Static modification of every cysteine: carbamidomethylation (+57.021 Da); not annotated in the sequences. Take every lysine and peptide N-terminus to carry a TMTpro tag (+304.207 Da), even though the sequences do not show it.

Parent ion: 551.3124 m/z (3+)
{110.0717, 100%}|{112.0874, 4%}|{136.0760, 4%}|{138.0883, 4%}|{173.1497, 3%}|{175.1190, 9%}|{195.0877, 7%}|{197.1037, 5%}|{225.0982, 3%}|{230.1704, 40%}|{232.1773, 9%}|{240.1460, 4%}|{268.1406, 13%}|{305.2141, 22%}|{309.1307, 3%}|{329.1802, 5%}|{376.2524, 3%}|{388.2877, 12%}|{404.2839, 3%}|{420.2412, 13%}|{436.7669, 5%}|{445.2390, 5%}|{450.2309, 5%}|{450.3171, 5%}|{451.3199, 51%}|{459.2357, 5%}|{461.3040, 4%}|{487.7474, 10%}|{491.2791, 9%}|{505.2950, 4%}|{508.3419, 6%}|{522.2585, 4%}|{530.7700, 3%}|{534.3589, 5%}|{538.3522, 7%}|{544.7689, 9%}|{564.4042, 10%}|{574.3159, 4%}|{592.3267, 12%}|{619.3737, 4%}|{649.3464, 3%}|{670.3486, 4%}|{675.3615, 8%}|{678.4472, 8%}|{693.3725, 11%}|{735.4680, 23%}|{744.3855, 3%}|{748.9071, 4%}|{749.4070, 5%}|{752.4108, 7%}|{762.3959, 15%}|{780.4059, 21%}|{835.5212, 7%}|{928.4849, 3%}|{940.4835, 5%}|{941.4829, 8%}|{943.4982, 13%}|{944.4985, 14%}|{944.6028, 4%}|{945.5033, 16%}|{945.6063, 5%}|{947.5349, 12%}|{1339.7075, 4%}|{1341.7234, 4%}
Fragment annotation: 451.3199 (y1 +K); 564.4042 (y2 +I); 678.4472 (y3 +N); 735.4680 (y4 +G); 436.7669 (y5 2+ +H); 420.2412 (b1 +D); 491.2791 (b2 +A); 592.3267 (b3 +T); 693.3725 (b4 +T); 780.4059 (b5 +S); 459.2357 (b6 2+ +H); 487.7474 (b7 2+ +G); 544.7689 (b8 2+ +N); 574.3159 (b3-H2O); 675.3615 (b4-H2O); 762.3959 (b5-H2O); 450.2309 (b6-H2O 2+); 752.4108 (a5); 195.0877 (HG internal); 197.1037 (SH-CO internal); 225.0982 (SH internal); 309.1307 (HGN internal); 110.0717 (H immonium); 305.2141 (tag ion)
ID: DATTSHGNIK
Chance of being right: 99%
Could also be: n/a
Calculated mass: 1650.9186 Da
Precursor error: -2.0 ppm
Matched intensity: 57%
Cleavages seen: 9 of 9
From protein: Probable inactive receptor kinase At5g16590 (At5g16590, Q9FMD7)
Protein's organism: Arabidopsis thaliana
Neutral mass: 1650.915 Da
Order not fixed by the main ion series: none

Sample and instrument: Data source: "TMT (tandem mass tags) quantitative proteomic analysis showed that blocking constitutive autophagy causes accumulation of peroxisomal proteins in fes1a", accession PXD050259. Sample: Arabidopsis thaliana. Sample details: material: seedlings; medium: MS solid medium. Peptides were produced with trypsin as the protease. Fragment spectra were generated by HCD and measured on Q Exactive HF.